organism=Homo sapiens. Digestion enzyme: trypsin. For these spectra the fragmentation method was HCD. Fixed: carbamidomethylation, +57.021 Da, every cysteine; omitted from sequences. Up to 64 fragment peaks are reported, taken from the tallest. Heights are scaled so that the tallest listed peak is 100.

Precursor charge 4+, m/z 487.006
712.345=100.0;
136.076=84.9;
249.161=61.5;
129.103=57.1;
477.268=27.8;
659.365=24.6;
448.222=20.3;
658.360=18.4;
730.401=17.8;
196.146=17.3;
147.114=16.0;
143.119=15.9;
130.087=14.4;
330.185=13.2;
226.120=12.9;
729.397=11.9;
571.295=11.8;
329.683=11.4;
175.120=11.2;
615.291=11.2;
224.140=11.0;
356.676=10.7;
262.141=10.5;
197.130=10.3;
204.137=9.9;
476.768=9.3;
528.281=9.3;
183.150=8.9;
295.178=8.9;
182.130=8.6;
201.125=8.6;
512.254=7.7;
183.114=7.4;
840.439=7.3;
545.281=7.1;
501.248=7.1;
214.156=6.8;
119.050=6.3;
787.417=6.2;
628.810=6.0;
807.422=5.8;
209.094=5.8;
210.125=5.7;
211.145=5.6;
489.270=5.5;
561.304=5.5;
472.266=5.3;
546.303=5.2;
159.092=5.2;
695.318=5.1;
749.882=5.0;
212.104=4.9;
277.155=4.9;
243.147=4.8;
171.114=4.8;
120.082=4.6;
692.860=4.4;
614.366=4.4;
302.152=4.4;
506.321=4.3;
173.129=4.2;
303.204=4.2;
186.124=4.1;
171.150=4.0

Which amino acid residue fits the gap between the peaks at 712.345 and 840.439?
Delta = 128.094; match: lysine (K) (residue mass 128.095).

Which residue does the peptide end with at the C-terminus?
R, arginine.

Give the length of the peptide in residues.
The peptide is 16 residues long.

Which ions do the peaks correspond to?
y5 at 712.345; Y immonium at 136.076; a2 at 249.161; internal LG-CO at 143.119; y9++ at 571.295; y1 at 175.120; y4 at 615.291; y5++ at 356.676; y6 at 840.439; y3 at 501.248; y10++ at 628.810; b5 at 561.304; y5-NH3 at 695.318; y12++ at 749.882; internal PN at 212.104; b2 at 277.155; internal NK at 243.147; internal LG at 171.114; F immonium at 120.082; y11++ at 692.860; internal GPF at 302.152

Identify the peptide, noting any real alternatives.
YLGLNKN[Deamidated]GPFKPNYYR 99%

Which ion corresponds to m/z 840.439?
m/z 840.439 is identified as y6, representing the last 6 residues (KPNYYR), charge 1+.

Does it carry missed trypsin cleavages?
Missed sites: 1, after K6.

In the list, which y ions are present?
y1, y3, y4, y5, y6, y9, y10, y11 and y12.